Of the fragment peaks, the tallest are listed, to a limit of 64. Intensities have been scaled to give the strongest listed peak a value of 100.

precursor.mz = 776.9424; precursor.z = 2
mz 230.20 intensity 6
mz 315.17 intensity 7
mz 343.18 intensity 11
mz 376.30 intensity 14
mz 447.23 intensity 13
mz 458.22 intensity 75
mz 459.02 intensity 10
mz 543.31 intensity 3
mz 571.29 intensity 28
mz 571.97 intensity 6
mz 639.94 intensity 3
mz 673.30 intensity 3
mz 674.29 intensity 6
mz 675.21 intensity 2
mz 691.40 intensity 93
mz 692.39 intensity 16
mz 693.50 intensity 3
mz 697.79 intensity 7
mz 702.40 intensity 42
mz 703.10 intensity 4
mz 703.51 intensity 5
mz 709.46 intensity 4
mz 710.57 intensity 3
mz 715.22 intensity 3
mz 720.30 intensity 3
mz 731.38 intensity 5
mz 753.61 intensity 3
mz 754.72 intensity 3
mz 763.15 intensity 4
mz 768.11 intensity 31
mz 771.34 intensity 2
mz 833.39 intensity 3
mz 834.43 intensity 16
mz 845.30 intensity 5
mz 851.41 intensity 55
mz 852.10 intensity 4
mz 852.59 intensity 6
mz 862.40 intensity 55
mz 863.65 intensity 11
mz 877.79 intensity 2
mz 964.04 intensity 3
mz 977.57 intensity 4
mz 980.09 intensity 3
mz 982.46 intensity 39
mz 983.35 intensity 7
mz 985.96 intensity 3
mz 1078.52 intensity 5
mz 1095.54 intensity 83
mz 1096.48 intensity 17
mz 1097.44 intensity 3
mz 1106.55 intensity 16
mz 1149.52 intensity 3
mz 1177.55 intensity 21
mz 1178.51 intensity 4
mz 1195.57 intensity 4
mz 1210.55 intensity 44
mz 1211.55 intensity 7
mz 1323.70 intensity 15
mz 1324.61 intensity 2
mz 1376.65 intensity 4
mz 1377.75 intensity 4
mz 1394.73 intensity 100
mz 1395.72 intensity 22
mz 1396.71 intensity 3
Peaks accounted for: 376.30 -> y1 +K[TMT6plex], 447.23 -> y2 +A, 691.40 -> y4 +PF, 851.41 -> y5 +C[Carbamidomethyl], 982.46 -> y6 +M, 1095.54 -> y7 +L, 1210.55 -> y8 +D, 343.18 -> b1 +[TMT6plex]-I, 458.22 -> b2 +D, 571.29 -> b3 +L, 702.40 -> b4 +M, 862.40 -> b5 +C[Carbamidomethyl], 1106.55 -> b7 +PF, 1177.55 -> b8 +A, 833.39 -> y5-H2O, 315.17 -> a1, 543.31 -> a3, 1149.52 -> a8, 834.43 -> y5-NH3 or a5, 768.11 -> p-H2O^2+, 692.39 -> y4 isotope, 983.35 -> y6 isotope, 1096.48 -> y7 isotope, 1178.51 -> b8 isotope, 1211.55 -> y8 isotope
Likeliest peptide: [TMT6plex]-IDLMC[Carbamidomethyl]PFAK[TMT6plex]
Match probability: 99%
Mods: a TMT 6/10/11-plex tag on the N-terminus, carbamidomethylation on C5 and a TMT 6/10/11-plex tag on K9; Theoretical neutral mass: 1551.8559 Da; Precursor error: +9.2 ppm; Intensity explained: 71%; Bond coverage: 7 of 8; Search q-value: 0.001; Cleavage: one end was not made by the enzyme; Residues whose order the peaks leave open: P6-F7

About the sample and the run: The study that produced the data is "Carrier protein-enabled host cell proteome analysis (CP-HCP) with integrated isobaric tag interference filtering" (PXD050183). Sample species: Escherichia coli. Sample conditions: strain: DH5-alpha; material: cell lysate digest; medium: LB broth. Proteolysis: trypsin. Acquisition details: instrument Orbitrap Fusion, fragmentation CID. The fragment scans are low resolution (about ±0.5 m/z).